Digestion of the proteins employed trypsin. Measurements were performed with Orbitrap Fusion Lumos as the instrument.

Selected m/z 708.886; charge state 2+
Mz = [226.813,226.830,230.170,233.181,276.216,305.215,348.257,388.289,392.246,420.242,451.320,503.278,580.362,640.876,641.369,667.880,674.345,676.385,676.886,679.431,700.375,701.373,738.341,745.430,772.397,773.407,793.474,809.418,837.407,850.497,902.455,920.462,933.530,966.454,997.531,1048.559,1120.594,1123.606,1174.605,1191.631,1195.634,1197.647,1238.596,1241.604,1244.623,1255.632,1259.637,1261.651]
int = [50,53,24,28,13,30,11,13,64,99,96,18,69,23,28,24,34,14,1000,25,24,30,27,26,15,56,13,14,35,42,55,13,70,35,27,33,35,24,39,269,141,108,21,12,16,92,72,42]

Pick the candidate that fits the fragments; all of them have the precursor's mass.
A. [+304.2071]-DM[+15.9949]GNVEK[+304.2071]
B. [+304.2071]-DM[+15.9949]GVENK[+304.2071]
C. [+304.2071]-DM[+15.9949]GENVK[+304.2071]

A - [+304.2071]-DM[+15.9949]GNVEK[+304.2071]. Matches (b and y ions) = 10 for A, 6 for B and 6 for C.

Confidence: firm
Matched peaks: 305.215 -> intact tag, 392.246 -> a1, 420.242 -> b1, 451.320 -> y1, 503.278 -> b2-CH4SO, 580.362 -> y2, 674.345 -> b4-CH4SO, 676.886 -> precursor-CH4SO++, 679.431 -> y3, 700.375 -> precursor-NH3++, 738.341 -> b4, 773.407 -> b5-CH4SO, 793.474 -> y4, 809.418 -> a5, 837.407 -> b5, 850.497 -> y5, 902.455 -> b6-CH4SO, 933.530 -> y6-CH4SO, 966.454 -> b6, 997.531 -> y6